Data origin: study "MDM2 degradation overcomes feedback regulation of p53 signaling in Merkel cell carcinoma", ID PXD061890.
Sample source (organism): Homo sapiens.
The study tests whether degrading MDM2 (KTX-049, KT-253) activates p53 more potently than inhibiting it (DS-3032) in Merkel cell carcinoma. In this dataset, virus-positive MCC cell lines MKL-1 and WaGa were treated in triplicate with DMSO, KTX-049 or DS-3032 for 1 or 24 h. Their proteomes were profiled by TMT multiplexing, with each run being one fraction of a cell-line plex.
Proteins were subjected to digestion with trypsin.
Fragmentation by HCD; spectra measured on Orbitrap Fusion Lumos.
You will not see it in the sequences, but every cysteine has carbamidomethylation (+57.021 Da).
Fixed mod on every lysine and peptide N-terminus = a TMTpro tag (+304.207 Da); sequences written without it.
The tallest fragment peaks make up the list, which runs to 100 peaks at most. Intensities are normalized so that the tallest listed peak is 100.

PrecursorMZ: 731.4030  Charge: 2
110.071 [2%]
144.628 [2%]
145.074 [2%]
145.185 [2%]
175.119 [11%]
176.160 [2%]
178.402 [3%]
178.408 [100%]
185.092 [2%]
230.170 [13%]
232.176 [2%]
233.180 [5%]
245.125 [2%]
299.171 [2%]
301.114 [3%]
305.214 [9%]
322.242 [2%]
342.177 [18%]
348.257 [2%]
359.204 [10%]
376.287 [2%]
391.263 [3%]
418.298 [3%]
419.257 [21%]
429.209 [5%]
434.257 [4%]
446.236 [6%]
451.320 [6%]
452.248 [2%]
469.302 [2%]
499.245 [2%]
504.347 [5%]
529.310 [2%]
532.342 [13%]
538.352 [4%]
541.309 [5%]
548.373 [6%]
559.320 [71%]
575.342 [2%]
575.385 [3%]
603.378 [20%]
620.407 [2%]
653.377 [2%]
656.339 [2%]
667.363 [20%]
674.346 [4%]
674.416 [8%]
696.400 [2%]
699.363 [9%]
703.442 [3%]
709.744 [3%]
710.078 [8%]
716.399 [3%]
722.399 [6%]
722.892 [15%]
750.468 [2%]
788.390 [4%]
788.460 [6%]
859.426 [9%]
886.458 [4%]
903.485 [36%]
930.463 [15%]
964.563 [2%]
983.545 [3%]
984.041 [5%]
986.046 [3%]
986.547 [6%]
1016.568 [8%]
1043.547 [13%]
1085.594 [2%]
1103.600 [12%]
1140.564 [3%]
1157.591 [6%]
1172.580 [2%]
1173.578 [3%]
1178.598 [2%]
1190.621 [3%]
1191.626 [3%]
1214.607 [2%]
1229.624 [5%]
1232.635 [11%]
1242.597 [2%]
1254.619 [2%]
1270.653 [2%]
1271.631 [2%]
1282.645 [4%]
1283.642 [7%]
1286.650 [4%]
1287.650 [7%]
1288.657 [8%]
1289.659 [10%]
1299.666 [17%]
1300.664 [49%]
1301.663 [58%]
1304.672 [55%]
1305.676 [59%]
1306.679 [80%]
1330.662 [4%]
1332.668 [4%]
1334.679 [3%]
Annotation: {"175.119": "y1 +R", "359.204": "y3 +PS", "446.236": "y4 +S", "559.320": "y5 +L", "674.346": "y6 +D", "788.390": "y7 +N", "859.426": "y8 +A", "930.463": "y9 +A", "1043.547": "y10 +L", "419.257": "b1 +N", "532.342": "b2 +L", "603.378": "b3 +A", "674.416": "b4 +A", "788.460": "b5 +N", "903.485": "b6 +D", "1016.568": "b7 +L", "1103.600": "b8 +S", "245.125": "y2-NH3", "342.177": "y3-NH3", "429.209": "y4-NH3", "541.309": "y5-H2O", "656.339": "y6-H2O", "886.458": "b6-NH3", "1085.594": "b8-H2O", "1270.653": "b10-NH3", "391.263": "a1", "504.347": "a2", "575.385": "a3", "722.399": "p-H2O^2", "722.892": "p-NH3^2", "301.114": "int(AND)", "305.214": "tag ion"}
Proposed peptide: NLAANDLSPSR 99%
Theoretical neutral mass: 1460.7908 Da | Error: +0.4 ppm | Share of listed intensity explained: 35% | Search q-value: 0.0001 | Protein: 5-cytosine rRNA methyltransferase NSUN4 (NSUN4, Q96CB9) | Observed mass: 1460.791 Da | Order not shown by the fragments: P9-S10